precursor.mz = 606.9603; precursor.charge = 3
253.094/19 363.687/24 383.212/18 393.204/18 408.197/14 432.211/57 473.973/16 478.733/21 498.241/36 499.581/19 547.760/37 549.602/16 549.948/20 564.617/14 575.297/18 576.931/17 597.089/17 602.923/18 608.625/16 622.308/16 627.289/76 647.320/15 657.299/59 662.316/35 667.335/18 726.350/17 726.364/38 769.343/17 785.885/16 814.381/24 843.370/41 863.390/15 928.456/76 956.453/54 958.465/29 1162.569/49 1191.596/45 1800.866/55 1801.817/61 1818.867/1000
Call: GDNVRDWLHVEDHAR (confidence 99%)
Mods: none
Chemical formula: C77H115N27O25
Theoretical neutral mass: 1817.8557 Da
Intensity explained: 72%
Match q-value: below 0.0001
Protein: dTDP-glucose 4,6-dehydratase (rfbB, A0A0H3CDX1)
Residues: 223-237
Neutral mass: 1817.859 Da
Assigned peaks: 1818.867 [p], 928.456 [a(8)], 627.289 [y(5)], 657.299 [b(6)], 432.211 [y(7)^2], 956.453 [b(8)], 1162.569 [y(9)], 843.370 [b(7)], 498.241 [y(4)], 363.687 [y(6)^2], 814.381 [b(14)-17^2], 478.733 [b(8)^2], 383.212 [y(3)], 726.350 [y(6)]

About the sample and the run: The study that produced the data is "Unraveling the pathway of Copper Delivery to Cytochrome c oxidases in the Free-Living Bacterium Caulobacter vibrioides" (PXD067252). The sample analysed here came from Caulobacter vibrioides NA1000. Cleavage enzyme: trypsin. These spectra were measured on timsTOF Pro.